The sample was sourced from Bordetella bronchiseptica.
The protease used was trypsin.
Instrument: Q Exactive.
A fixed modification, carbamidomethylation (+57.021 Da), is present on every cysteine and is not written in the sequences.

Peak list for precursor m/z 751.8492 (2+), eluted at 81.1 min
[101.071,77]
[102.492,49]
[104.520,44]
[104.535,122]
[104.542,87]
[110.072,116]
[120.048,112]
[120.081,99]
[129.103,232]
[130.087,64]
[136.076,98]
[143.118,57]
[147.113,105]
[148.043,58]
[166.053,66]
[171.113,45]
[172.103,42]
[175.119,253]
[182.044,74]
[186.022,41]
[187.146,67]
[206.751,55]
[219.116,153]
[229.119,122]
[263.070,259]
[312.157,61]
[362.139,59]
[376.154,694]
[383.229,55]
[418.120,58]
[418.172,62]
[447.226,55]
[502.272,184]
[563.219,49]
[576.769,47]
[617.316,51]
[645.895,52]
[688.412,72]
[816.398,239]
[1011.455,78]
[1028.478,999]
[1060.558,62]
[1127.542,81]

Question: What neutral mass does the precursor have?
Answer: Neutral mass: 1501.684 Da; formula: (m/z − 1.00728) × 2.

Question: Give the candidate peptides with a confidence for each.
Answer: LDM[+15.9949]VPDAQDAQQR
Confidence: secure

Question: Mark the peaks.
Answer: imm. Q (101.071), y1 (175.119), b2 (229.119), internal DM[+15.9949] (263.070), b3-CH4SO (312.157), internal DM[+15.9949]V (362.139), b3 (376.154), y4 (502.272), y7 (816.398), y9-NH3 (1011.455), y9 (1028.478), y10 (1127.542)

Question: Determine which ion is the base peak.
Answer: Ion: y9. m/z: 1028.478. Corresponds to the last 9 residues (PDAQDAQQR), charge 1+.